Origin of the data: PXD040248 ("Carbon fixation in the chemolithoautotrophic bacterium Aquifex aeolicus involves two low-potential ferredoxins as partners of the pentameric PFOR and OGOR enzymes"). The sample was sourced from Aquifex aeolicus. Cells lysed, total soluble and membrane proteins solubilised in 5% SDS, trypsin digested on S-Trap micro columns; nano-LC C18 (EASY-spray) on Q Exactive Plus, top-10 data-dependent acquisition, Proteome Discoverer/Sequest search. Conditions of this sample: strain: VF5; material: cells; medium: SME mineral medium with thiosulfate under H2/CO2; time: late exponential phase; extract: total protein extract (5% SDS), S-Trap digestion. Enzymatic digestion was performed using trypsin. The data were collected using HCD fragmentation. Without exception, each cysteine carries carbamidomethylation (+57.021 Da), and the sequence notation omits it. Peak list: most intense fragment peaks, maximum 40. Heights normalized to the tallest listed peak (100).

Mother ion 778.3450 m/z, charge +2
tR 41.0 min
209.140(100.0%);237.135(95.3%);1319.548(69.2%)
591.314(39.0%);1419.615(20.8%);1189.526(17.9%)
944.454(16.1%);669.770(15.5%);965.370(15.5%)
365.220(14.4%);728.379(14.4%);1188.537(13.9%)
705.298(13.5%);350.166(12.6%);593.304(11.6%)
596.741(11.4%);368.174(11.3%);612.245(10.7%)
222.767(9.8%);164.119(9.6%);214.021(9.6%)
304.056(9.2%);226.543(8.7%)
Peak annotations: a2 at 209.140; b2 at 237.135; b3-H2O at 350.166; y3 at 365.220; b3 at 368.174; y5 at 591.314; b5 at 612.245; b11++ at 669.770; b12++ at 705.298; y6 at 728.379; y8 at 944.454; b8 at 965.370; y10 at 1188.537; y11 at 1319.548
Proposed peptides:
1. HVMEDSEHPEFAK: secure
Modified residues: none | Molecular formula: C67H98N18O23S | Error: -1.2 ppm | Matched intensity: 80% | Bond coverage: 8 of 12 | Source protein: 3-isopropylmalate dehydratase small subunit (leuD, O67399) | Organism: Aquifex aeolicus | Observed mass: 1554.675 Da